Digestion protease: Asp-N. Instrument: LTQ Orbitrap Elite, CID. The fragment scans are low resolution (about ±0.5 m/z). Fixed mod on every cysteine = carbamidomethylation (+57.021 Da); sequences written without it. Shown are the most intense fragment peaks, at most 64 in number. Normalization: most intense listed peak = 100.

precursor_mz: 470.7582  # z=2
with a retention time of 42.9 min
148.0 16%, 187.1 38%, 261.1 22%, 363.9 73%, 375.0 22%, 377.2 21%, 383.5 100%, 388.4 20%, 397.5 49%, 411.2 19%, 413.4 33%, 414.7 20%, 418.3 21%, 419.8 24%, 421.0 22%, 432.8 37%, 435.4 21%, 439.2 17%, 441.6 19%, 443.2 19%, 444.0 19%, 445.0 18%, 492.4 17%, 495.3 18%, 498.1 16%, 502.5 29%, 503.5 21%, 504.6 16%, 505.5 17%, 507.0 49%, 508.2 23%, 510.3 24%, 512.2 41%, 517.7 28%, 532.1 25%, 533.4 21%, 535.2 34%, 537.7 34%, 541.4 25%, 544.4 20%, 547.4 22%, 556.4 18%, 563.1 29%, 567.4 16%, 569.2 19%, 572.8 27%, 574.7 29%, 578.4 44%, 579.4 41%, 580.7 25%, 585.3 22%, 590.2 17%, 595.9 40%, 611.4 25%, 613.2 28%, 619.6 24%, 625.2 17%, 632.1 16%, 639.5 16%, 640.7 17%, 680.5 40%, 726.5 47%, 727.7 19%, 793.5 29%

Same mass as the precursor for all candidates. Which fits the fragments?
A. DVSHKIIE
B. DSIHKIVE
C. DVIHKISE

A, peptide DVSHKIIE.

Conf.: 99%
Peak assignments:
  148.0 y(1)+
  187.1 a(2)+
  261.1 y(2)+
  363.9 y(6)++
  397.5 b(7)++
  413.4 y(7)++
  439.2 b(4)+
  502.5 y(4)+
  567.4 b(5)+
  639.5 y(5)+
  680.5 b(6)+
  726.5 y(6)+
  727.7 y(6)+ isotope
  793.5 b(7)+